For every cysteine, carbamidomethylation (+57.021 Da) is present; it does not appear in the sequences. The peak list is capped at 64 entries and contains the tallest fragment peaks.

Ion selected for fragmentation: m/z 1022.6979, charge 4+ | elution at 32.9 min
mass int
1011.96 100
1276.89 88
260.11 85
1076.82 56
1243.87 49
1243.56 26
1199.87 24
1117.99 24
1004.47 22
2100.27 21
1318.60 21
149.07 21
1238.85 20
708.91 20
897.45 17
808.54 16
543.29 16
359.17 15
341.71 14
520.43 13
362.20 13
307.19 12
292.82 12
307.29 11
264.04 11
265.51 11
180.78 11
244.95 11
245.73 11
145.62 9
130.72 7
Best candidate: MQVDQEEPHVEEQQQQTPAENKAESEEMETSQAGSK selected as M+1
Confidence: possible
Peak labels:
mz,ion
260.11,b2
359.17,b3
362.20,y4
1011.96,y19++
1117.99,y21-NH3++
1199.87,b31+++
1243.56,y33+++
1318.60,y24++

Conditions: Species of origin: Homo sapiens. Proteolytic enzyme: trypsin. Which fragmentation method? HCD.